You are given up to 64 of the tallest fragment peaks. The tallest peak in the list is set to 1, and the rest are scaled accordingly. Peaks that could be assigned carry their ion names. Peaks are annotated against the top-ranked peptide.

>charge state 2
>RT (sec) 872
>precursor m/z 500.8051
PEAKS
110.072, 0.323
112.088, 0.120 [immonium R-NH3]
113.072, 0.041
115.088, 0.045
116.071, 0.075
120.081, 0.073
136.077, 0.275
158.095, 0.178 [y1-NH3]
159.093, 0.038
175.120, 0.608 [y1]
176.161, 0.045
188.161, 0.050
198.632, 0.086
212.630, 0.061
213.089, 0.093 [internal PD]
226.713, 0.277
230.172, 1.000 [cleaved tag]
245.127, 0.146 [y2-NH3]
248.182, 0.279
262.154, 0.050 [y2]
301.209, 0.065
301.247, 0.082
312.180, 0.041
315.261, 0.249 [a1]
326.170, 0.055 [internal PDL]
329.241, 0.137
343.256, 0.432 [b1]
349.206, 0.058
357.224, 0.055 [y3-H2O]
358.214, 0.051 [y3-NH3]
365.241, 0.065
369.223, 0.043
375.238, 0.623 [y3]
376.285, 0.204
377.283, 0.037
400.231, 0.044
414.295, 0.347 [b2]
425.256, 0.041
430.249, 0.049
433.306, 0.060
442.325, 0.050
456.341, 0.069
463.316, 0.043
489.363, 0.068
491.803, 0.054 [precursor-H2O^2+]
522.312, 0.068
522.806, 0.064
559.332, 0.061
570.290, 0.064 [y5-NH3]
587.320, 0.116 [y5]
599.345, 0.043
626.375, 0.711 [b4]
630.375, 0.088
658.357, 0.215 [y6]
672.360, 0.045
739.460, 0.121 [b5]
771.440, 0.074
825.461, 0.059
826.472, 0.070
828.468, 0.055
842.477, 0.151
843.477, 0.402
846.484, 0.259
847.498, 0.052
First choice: (tmt)-IAPDLSR
Est. probability: 0.90
Other possibilities: -
Calculated mass: 999.5916 Da | Share of listed intensity explained: 55% | Backbone bonds with an ion: 5 of 6 | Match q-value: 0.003 | Residues the ladder does not order: P3-D4

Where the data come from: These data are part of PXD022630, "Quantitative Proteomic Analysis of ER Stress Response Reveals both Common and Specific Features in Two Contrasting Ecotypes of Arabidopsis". The sample analysed here came from Arabidopsis thaliana. Whole 9-day-old seedlings treated 12 h with 5 µg/mL tunicamycin or untreated; urea lysis, TCA precipitation, trypsin digestion, TMT labelling, high-pH reverse-phase fractionation, nanoLC-MS/MS on Q Exactive Plus. Sample details: material: whole seedlings. Proteins were digested with trypsin. Fragmented by HCD.